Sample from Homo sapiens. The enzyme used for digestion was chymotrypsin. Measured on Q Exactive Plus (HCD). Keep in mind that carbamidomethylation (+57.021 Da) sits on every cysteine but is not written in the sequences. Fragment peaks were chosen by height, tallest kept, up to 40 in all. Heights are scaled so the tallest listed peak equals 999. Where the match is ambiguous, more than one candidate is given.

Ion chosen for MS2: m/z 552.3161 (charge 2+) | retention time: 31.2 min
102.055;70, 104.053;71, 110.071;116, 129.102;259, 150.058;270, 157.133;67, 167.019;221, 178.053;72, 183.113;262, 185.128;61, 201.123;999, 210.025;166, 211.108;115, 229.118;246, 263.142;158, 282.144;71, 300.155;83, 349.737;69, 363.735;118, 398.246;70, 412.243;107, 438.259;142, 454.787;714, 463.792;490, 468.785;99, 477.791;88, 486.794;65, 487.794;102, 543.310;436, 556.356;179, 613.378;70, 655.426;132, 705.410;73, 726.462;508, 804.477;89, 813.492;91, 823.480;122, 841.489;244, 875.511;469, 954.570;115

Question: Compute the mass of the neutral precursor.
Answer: Result 1102.618 Da; calc: (m/z − 1.00728) × 2.

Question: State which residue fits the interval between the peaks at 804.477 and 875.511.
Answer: The gap equals 71.034 and corresponds to alanine (A), which has a residue mass of 71.037.

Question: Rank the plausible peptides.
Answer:
1) EVAVRKSAIM, 0.99

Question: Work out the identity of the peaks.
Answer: a1 (102.055), imm(M) (104.053), y1 (150.058), internal AI-CO (157.133), internal AI (185.128), a2 (201.123), b2-H2O (211.108), b2 (229.118), y2 (263.142), b3-H2O (282.144), b3 (300.155), b8-H2O 2+ (412.243), y8 2+ (438.259), b9-H2O 2+ (468.785), b9 2+ (477.791), y9 2+ (487.794), precursor-H2O 2+ (543.310), y6 (705.410), y7 (804.477), a8 (813.492), b8-H2O (823.480), b8 (841.489), y8 (875.511), b9 (954.570)

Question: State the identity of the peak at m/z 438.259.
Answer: The signal at m/z 438.259 is annotated y8 2+: the last 8 residues (AVRKSAIM), charge 2+.

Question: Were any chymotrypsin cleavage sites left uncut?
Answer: Zero missed sites.